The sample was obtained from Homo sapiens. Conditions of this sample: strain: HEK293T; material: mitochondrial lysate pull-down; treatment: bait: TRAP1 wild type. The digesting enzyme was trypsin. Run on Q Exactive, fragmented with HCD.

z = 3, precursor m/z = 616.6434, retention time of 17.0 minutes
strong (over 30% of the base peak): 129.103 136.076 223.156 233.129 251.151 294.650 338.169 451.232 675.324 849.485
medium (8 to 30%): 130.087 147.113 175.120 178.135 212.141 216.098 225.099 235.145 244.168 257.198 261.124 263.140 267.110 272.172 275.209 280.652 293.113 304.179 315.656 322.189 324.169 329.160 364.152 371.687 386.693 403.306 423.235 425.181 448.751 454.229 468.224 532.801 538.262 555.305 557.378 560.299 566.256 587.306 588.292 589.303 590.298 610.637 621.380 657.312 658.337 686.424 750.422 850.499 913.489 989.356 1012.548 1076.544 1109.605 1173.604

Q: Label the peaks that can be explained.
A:
147.113,y1 +K
275.209,y2 +K
403.306,y3 +K
621.380,y5 +AM(ox)
750.422,y6 +E
913.489,y7 +Y
1076.544,y8 +Y
1173.604,y9 +P
587.306,y9(2+)
251.151,b2 +HL
322.189,b3 +A
451.232,b4 +E
588.292,b5 +H
294.650,b5(2+)
675.324,b6 +S
338.169,b6(2+)
386.693,b7(2+) +P
468.224,b8(2+) +Y
129.103,y1-H2O
130.087,y1-NH3
257.198,y2-H2O
557.378,y5-CH4SO
686.424,y6-CH4SO
849.485,y7-CH4SO
1012.548,y8-CH4SO
1109.605,y9-CH4SO
555.305,y9-CH4SO(2+)
304.179,b3-H2O
657.312,b6-H2O
329.160,b6-H2O(2+)
223.156,a2
423.235,a4
560.299,a5
610.637,prec-H2O(3+)
225.099,internal-HS
233.129,internal-PY-CO
261.124,internal-PY
267.110,internal-EH
293.113,internal-YE
364.152,internal-YEA
425.181,internal-AEHS
136.076,imm. Y

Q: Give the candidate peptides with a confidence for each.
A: HLAEHSPYYEAM(ox)KKK
Match probability: 0.99
Other possibilities: none

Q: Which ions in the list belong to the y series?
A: y1, y2, y3, y5, y6, y7, y8 and y9.

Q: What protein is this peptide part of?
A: Heat shock protein 75 kDa, mitochondrial (TRAP1, Q12931), residues 506 to 520.